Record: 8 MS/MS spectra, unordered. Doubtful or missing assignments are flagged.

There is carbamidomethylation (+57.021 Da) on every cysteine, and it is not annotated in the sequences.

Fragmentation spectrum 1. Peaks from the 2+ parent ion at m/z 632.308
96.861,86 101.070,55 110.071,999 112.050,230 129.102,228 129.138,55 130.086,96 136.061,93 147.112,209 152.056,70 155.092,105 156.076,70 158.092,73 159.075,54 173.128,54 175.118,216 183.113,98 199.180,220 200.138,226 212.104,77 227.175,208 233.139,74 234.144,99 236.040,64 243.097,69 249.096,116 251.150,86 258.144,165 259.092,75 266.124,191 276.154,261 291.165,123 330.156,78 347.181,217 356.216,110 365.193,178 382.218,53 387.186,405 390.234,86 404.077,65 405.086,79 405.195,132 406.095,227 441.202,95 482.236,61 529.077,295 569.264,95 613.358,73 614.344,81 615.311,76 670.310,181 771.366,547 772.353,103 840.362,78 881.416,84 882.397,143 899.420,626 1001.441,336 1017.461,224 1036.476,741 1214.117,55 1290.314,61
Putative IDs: {"NLHQTTSSYGR": "99%"}
Backbone bonds with an ion: 7 of 10; Species: Mus musculus; Specificity: one end was not made by the enzyme
Peak identities:
110.071 Imm-H
1036.476 y9
899.420 y8
771.366 y7
200.138 a2
347.181 b3-H2O
175.118 y1
266.124 int HQ
670.310 y6
365.193 b3
882.397 y8-NH3
441.202 y8-H2O 2+
569.264 y5
251.150 int LH
881.416 y8-H2O
158.092 y1-NH3
482.236 y4
101.070 Imm-Q

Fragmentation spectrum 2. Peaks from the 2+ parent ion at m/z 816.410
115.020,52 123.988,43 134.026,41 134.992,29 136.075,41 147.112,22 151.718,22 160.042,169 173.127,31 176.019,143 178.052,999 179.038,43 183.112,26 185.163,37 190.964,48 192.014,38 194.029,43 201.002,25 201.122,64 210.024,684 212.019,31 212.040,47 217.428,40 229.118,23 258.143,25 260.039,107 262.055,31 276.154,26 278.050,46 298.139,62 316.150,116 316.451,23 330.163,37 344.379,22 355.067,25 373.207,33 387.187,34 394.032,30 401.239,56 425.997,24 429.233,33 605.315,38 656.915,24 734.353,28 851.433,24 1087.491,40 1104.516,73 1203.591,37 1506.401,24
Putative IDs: {"VTDLVNQQQ[+0.9840]SLEEK": "85%"}
Backbone bonds with an ion: 8 of 13; Species: Mus musculus
Peak identities:
316.150 b3
1104.516 y9
201.122 b2
298.139 b3-H2O
401.239 a4
1087.491 y9-NH3
605.315 y5
1203.591 y10
387.187 y3-H2O
429.233 b4
173.127 a2
734.353 y6
183.112 b2-H2O
276.154 y2
258.143 y2-H2O
147.112 y1

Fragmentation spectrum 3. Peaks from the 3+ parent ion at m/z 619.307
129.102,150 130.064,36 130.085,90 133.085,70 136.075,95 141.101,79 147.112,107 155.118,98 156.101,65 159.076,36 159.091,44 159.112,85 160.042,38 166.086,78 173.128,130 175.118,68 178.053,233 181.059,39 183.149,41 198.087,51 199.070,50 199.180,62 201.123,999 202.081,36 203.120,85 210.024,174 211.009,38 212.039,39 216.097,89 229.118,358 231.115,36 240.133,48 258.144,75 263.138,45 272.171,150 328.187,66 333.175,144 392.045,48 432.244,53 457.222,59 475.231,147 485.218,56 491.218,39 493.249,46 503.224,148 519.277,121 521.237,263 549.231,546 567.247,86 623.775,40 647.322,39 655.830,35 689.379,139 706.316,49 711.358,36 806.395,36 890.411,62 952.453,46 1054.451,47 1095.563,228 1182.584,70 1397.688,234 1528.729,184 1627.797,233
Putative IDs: not identified

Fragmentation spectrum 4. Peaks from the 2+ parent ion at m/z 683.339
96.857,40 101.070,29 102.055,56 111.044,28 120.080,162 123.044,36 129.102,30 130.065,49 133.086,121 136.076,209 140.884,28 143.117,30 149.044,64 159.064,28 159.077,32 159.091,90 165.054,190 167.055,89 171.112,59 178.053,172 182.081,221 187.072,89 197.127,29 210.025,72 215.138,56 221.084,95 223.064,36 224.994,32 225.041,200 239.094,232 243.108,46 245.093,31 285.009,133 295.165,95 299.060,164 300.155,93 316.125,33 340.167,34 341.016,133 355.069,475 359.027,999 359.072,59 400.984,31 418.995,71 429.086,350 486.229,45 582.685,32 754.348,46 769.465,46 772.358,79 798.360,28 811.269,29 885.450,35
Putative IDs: {"TGQGLEWIGEIY": "80%"}
Peak identities:
182.081 y1
136.076 Imm-Y
295.165 y2
159.091 Imm-W
772.358 b7
102.055 Imm-E
754.348 b7-H2O
885.450 b8
159.077 b2
101.070 Imm-Q

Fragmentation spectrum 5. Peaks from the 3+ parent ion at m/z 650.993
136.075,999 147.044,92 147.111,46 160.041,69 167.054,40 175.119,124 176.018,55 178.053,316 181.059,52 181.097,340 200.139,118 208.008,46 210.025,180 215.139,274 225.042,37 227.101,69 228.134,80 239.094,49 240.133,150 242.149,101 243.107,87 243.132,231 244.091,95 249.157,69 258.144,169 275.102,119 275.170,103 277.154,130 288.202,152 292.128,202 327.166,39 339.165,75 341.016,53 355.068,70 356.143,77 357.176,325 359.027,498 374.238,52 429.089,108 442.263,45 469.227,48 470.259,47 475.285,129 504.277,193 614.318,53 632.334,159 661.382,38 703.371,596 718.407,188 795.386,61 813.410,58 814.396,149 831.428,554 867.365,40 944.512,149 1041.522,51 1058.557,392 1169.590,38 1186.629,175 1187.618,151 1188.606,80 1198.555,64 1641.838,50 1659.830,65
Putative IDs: {"YQESEKPEELGSVTVQK": "99%"}
Backbone bonds with an ion: 8 of 16; Species: Mus musculus; Specificity: one end was not made by the enzyme
Peak identities:
136.075 Imm-Y
292.128 b2
718.407 y7
1186.629 y11
258.144 y2-NH3
475.285 y4
275.102 b2-NH3
275.170 y2
356.143 int PEE
1659.830 y15
374.238 y3
1641.838 y15-H2O
469.227 int PEEL
147.111 y1
661.382 y6
1169.590 y11-NH3

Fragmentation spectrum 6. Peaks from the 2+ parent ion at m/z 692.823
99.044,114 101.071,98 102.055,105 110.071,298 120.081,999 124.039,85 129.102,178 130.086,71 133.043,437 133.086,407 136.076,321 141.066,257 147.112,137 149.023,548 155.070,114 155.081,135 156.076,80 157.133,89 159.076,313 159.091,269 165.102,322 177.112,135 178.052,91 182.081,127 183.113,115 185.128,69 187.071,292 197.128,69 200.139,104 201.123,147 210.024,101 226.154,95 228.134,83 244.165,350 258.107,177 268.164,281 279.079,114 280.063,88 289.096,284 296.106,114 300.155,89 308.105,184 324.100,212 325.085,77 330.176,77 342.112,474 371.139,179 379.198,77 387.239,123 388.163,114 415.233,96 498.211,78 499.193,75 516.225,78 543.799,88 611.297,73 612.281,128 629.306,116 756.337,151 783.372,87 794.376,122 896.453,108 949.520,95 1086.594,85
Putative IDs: {"QVCQLPGLFCY": "99%"}
Backbone bonds with an ion: 7 of 10; Species: Mus musculus; Specificity: one end was not made by the enzyme
Peak identities:
120.081 Imm-F
342.112 y2
133.043 Imm-C(cam)
136.076 Imm-Y
268.164 int LPG
324.100 y2-H2O
371.139 b3-NH3
756.337 y6
612.281 b5-NH3
182.081 y1
629.306 b5
388.163 b3
200.139 a2
101.071 a1
415.233 int PGLF
783.372 b7
228.134 b2
516.225 b4
498.211 b4-H2O
499.193 b4-NH3
611.297 b5-H2O

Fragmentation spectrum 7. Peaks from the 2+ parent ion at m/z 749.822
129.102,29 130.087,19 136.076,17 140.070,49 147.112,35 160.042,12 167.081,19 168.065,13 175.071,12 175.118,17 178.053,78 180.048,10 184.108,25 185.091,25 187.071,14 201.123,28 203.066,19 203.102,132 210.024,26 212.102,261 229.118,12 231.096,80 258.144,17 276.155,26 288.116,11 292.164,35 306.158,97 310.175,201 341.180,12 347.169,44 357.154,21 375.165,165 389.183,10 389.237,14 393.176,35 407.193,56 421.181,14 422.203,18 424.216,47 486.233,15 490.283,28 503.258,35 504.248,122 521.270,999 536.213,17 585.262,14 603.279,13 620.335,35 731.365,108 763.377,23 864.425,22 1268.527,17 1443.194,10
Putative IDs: {"TESDSDTSGQ[+0.9840]TLEK": "85%"}
Backbone bonds with an ion: 7 of 13; Species: Mus musculus
Peak identities:
203.102 a2
231.096 b2
147.112 y1
129.102 y1-H2O
490.283 y4
276.155 y2
763.377 y7
864.425 y8
130.087 y1-NH3
258.144 y2-H2O
1268.527 y12
389.237 y3

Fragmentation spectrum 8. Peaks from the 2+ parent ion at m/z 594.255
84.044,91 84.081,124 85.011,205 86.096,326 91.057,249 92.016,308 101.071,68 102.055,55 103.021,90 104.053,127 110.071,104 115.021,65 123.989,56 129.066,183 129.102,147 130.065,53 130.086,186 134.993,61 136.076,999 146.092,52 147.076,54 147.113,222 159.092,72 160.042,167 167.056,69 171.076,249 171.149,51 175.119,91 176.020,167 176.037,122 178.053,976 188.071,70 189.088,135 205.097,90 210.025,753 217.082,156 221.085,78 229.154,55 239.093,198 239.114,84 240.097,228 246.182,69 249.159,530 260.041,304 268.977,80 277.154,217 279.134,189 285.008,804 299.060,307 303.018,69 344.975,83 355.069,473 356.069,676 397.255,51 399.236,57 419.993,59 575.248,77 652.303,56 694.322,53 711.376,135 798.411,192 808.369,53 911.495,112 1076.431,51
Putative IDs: {"TDYNM[+15.9949]DWVK": "85%"}
Backbone bonds with an ion: 5 of 8; Species: Mus musculus; Specificity: one end was not made by the enzyme
Peak identities:
136.076 Imm-Y
147.113 y1
130.086 y1-NH3
217.082 b2
129.102 y1-H2O
189.088 a2
104.053 Imm-M
84.081 Imm-K-NH3
159.092 Imm-W
246.182 y2
229.154 y2-NH3
694.322 y5
808.369 y6

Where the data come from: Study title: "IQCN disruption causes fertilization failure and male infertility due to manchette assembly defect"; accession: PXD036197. Sample origin: Mus musculus. The study examines how loss of the IQ-motif protein IQCN causes sperm head defects and fertilization failure. Calmodulin was immunoprecipitated from testes of wild-type and Iqcn knockout mice (two per group) and co-precipitated proteins were quantified label-free by LC-MS to find calmodulin-binding proteins altered by IQCN loss. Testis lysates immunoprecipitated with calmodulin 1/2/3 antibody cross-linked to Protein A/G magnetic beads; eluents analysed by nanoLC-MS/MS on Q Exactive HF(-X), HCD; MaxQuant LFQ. The proteins had been digested by trypsin. Instrument = Q Exactive HF. Processing: isotope clusters collapsed and converted to charge 1; other peaks left as measured.